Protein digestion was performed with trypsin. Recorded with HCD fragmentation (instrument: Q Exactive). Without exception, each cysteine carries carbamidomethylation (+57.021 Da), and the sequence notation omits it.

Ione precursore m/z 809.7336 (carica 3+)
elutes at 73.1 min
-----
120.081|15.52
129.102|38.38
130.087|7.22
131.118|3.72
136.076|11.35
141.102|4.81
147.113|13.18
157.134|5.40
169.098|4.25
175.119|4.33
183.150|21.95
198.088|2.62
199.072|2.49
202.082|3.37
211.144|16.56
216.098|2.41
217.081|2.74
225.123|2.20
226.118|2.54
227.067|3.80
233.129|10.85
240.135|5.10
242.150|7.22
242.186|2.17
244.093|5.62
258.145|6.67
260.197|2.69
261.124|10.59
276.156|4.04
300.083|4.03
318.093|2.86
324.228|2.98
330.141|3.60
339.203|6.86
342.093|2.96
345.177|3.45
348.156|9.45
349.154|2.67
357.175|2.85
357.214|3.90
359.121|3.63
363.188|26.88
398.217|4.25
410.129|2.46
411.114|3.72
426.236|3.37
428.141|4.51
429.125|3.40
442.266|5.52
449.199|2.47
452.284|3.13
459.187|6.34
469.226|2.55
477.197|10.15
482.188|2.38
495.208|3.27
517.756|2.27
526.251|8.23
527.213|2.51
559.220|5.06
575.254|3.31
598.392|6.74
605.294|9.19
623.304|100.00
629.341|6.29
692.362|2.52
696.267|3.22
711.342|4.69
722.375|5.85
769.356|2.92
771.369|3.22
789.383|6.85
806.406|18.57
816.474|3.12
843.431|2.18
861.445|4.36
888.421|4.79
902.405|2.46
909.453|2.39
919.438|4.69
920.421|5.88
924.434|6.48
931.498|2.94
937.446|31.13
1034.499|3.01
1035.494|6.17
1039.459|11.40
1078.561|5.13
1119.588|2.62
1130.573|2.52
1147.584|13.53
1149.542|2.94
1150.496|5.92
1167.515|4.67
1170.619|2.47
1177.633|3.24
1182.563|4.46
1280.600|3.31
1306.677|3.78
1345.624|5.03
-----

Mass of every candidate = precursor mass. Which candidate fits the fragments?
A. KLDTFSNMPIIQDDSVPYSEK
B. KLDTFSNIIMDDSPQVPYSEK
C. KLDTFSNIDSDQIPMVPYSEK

Chosen: A (KLDTFSNMPIIQDDSVPYSEK).

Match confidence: 99%
Labelled peaks: 147.113: y1 | 276.156: y2 | 363.188: y3 | 526.251: y4 | 623.304: y5 | 722.375: y6 | 924.434: y8 | 1039.459: y9 | 1167.515: y10 | 1280.600: y11 | 242.186: b2 | 357.214: b3 | 692.362: b6 | 806.406: b7 | 937.446: b8 | 469.226: b8(2+) | 1034.499: b9 | 517.756: b9(2+) | 1147.584: b10 | 129.102: y1-18 | 130.087: y1-17 | 258.145: y2-18 | 345.177: y3-18 | 605.294: y5-18 | 1150.496: y10-17 | 575.254: y10-18(2+) | 339.203: b3-18 | 789.383: b7-17 | 919.438: b8-18 | 920.421: b8-17 | 909.453: a8 | 1119.588: a10 | 183.150: int PI-28 | 199.072: int DT-18 | 202.082: int SN | 211.144: int PI | 216.098: int QD-28 | 217.081: int DT | 233.129: int PY-28 | 242.150: int IQ | 244.093: int QD | 261.124: int PY | 300.083: int DDS-18 | 318.093: int DDS | 324.228: int PII | 348.156: int PYS | 349.154: int FSN | 357.175: int IQD | 359.121: int QDD | 452.284: int PIIQ | 477.197: int PYSE | 120.081: imm F | 136.076: imm Y